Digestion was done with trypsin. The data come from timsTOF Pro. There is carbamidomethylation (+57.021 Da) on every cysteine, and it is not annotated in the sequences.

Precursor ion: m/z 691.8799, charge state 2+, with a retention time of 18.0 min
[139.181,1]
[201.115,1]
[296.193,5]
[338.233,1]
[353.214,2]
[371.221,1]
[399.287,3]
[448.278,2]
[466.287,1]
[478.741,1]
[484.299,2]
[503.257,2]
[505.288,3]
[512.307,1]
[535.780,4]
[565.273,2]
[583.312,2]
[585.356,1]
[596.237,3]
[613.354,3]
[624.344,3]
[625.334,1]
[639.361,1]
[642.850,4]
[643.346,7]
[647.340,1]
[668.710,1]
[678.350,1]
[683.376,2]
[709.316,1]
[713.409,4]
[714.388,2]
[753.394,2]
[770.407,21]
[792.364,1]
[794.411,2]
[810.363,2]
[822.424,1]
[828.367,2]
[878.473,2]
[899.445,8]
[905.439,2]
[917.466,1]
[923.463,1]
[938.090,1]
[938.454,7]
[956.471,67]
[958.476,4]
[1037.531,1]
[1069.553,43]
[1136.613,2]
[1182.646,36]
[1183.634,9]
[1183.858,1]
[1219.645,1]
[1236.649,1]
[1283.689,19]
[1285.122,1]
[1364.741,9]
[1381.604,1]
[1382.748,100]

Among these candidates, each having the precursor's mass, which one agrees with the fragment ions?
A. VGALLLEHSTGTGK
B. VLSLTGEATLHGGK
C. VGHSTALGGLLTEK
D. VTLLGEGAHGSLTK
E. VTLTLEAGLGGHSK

VTLLGEGAHGSLTK, labeled D.

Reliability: secure, 99%
Annotation: 296.193 -> b3-H2O | 448.278 -> y4 | 478.741 -> y10^2+ | 505.288 -> y5 | 583.312 -> y12-NH3^2+ | 585.356 -> a6 | 613.354 -> b6 | 624.344 -> y6-H2O | 625.334 -> y6-NH3 | 683.376 -> precursor-NH3^2+ | 753.394 -> y8-NH3 | 770.407 -> y8 | 878.473 -> b9 | 899.445 -> y9 | 917.466 -> b10-H2O | 938.454 -> y10-H2O | 956.471 -> y10 | 1069.553 -> y11 | 1182.646 -> y12 | 1236.649 -> b13 | 1283.689 -> y13 | 1382.748 -> precursor